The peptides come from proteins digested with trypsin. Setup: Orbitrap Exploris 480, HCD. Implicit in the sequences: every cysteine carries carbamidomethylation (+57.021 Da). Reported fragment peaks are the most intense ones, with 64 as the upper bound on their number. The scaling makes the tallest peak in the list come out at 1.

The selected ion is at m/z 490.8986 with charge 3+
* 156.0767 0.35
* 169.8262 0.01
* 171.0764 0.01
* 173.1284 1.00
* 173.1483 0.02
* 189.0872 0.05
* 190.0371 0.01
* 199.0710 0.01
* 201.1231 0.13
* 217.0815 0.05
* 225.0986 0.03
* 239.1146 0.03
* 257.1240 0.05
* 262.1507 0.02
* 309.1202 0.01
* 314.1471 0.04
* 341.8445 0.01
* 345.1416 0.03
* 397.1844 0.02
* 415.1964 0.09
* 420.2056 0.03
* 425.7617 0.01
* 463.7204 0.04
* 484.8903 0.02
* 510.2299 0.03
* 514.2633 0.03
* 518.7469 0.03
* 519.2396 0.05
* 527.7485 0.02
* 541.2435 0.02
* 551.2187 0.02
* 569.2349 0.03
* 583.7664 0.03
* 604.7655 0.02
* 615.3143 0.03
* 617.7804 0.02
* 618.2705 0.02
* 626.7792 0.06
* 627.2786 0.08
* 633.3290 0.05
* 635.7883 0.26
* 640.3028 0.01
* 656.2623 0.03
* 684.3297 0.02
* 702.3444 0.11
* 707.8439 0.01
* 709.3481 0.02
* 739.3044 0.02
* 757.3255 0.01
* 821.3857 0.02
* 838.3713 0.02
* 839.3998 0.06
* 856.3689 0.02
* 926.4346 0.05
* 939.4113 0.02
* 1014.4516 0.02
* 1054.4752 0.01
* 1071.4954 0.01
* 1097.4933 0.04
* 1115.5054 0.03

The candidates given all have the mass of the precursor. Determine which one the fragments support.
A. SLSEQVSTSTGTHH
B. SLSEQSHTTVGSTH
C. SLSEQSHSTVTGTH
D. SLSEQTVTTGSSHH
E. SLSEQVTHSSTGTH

C, i.e. SLSEQSHSTVTGTH. A count of matched b and y ions gives 7 for A, 11 for B, 15 for C, 7 for D and 10 for E.

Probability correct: 0.99
Fragment matches: a2 173.1284, y1 156.0767, y12^2+ 635.7883, b2 201.1231, y7 702.3444, y4 415.1964, y12-NH3^2+ 627.2786, y12-H2O^2+ 626.7792, y8 839.3998, int SE 217.0815, int ST 189.0872, y9 926.4346, y10-NH3^2+ 519.2396, y2 257.1240, y3 314.1471, y9^2+ 463.7204, y11-NH3^2+ 583.7664, y5 514.2633, y8^2+ 420.2056, y10-H2O^2+ 518.7469, y6 615.3143, int SH 225.0986, int SEQ 345.1416, y2-H2O 239.1146, b8-H2O 838.3713, y10^2+ 527.7485, y4-H2O 397.1844, b8 856.3689, b9-H2O 939.4113, y8-H2O 821.3857, y7-H2O 684.3297, prec-H2O^3+ 484.8903, int ST-H2O 171.0764, int SE-H2O 199.0710